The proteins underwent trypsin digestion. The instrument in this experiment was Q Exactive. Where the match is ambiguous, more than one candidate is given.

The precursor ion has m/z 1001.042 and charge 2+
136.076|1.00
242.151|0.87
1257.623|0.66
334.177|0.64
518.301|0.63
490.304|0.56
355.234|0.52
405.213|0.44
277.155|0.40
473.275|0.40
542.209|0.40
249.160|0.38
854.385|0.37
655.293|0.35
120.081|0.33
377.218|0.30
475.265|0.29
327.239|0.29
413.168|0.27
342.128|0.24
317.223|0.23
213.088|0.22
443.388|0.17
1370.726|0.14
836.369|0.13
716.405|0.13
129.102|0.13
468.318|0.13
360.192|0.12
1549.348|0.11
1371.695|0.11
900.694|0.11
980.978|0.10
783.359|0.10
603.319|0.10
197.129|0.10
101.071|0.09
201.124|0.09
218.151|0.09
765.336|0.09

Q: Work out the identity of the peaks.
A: 218.151 y2, 475.265 y4, 603.319 y5, 716.405 y6, 1257.623 y11, 277.155 b2, 334.177 b3, 405.213 b4, 518.301 b5, 129.102 y1-H2O, 201.124 y2-NH3, 249.160 a2, 377.218 a4, 490.304 a5, 213.088 int PD, 242.151 int LQ, 342.128 int PDE, 355.234 int LGAL, 413.168 int PDEA, 542.209 int PDEAE, 655.293 int PDEAEL, 101.071 imm Q, 136.076 imm Y

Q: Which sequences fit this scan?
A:
1. YLGALILPDEAELQAWAK (near certain, 99%)

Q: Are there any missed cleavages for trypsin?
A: There are none.